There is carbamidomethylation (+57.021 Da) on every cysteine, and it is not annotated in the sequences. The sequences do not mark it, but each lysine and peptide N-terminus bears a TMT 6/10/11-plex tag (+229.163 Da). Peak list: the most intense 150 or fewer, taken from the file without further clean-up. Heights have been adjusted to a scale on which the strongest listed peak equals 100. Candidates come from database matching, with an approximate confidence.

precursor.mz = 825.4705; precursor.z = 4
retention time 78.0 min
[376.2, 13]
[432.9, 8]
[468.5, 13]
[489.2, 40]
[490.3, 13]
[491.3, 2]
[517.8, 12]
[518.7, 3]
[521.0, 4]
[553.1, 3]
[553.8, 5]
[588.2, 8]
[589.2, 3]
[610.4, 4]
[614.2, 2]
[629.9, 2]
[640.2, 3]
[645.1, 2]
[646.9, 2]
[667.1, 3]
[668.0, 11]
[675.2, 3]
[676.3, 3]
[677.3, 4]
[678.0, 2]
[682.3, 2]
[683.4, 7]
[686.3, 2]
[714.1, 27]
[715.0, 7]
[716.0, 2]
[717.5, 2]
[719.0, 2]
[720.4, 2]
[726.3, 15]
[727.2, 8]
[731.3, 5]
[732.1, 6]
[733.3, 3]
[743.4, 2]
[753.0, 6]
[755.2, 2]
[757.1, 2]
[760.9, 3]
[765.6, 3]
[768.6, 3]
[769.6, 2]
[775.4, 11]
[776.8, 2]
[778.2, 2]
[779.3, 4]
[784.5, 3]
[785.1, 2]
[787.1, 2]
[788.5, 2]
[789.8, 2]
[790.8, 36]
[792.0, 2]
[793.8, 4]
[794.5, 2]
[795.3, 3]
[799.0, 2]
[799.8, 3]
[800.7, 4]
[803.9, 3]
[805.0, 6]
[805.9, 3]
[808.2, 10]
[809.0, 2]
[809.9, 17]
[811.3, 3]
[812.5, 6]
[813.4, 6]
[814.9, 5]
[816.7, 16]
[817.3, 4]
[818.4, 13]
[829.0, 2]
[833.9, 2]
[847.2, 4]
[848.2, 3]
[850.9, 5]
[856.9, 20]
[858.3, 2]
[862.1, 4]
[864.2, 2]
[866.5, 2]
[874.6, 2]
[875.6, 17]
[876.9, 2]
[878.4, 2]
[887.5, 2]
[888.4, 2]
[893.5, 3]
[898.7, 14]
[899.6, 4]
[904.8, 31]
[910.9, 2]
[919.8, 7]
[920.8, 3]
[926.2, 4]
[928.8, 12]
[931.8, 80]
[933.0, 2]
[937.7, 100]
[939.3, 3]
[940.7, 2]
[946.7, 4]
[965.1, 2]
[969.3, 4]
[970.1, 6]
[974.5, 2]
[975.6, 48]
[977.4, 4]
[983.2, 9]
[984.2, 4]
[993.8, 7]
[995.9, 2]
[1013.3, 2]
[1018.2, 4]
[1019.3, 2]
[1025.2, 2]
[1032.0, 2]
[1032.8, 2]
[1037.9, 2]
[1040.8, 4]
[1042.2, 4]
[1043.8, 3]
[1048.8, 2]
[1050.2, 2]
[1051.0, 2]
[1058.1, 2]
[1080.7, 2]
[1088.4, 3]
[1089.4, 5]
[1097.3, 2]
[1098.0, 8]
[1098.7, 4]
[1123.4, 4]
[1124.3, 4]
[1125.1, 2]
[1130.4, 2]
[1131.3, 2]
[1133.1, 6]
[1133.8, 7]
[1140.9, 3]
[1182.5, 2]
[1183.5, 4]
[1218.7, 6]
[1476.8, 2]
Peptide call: TIGLIHAVANNQDKLEFEDGSVLK
Assignment confidence: confident, 99%
Modifications: only the fixed ones; Calculated monoisotopic mass: 3297.8541 Da; Precursor mass error: -0.4 ppm; Cleavages seen: 11 of 23; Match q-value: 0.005; Protein's organism: Mus musculus; Observed mass: 3297.853 Da; Specificity: one end was not made by the enzyme; Order not shown by the fragments: T1-L4, I5-H6, A9-N11, Q12-E16, F17-E18, D19-G20
Peak identities:
| m/z | ion |
|---|---|
| 937.7 | b22+++ |
| 489.2 | y2 |
| 904.8 | b21+++ |
| 875.6 | b20+++ |
| 726.3 | b16+++ or y15-H2O+++ |
| 490.3 | y2 iso1 |
| 376.2 | y1 |
| 818.4 | b18+++ |
| 468.5 | b7++ |
| 517.8 | b8++ |
| 983.2 | y13++ |
| 432.9 | b6++ |
| 588.2 | y3 |
| 1123.4 | y8 |
| 1124.3 | y8 iso1 |
| 589.2 | y3 iso1 |
| 614.2 | b4 |

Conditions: This one is from Mus musculus. The protein sample was treated with trypsin for digestion. For these spectra the fragmentation method was CID. The fragment scans are low resolution (about ±0.5 m/z).